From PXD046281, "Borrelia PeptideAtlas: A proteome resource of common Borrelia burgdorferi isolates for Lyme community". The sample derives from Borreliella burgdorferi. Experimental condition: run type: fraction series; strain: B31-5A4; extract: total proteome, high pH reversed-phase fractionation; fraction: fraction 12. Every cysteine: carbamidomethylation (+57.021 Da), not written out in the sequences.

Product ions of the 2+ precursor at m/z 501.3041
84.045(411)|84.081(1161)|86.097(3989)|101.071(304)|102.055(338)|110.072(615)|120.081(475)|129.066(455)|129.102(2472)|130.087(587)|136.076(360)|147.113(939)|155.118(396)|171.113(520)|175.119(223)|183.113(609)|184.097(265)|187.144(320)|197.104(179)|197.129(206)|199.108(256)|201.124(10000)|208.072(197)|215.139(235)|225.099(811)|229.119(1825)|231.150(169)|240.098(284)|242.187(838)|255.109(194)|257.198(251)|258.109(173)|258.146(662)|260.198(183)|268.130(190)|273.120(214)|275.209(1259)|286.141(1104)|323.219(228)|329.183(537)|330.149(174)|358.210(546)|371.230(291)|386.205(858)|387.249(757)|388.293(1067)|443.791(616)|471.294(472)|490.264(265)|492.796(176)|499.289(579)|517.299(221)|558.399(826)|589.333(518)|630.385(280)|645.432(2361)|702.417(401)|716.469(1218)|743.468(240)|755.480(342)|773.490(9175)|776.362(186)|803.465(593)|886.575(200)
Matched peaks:
- 147.113: y1 +K
- 275.209: y2 +K
- 388.293: y3 +L
- 558.399: y5 +GI
- 645.432: y6 +S
- 323.219: y6++
- 716.469: y7 +A
- 773.490: y8 +G
- 387.249: y8++
- 886.575: y9 +L
- 443.791: y9++
- 229.119: b2 +N[Deamidated]L
- 286.141: b3 +G
- 129.102: y1-H2O
- 130.087: y1-NH3
- 257.198: y2-H2O
- 755.480: y8-H2O
- 268.130: b3-H2O
- 201.124: a2
- 258.146: a3
- 492.796: p-NH3++
- 101.071: int. GA-CO
- 129.066: int. GA
- 171.113: int. LG
- 242.187: int. LK
- 273.120: int. GASG
- 329.183: int. LGAS
- 371.230: int. SGIL
- 84.081: imm(K-NH3)
- 86.097: imm(L/I)
Peptide matches:
  N[Deamidated]LGASGILKK, 0.99
Mods: deamidation on N1
Chemical formula: C44H80N12O14
Monoisotopic mass: 1000.5917 Da
Mass error: +1.9 ppm
Intensity explained: 78%
Observed mass: 1000.594 Da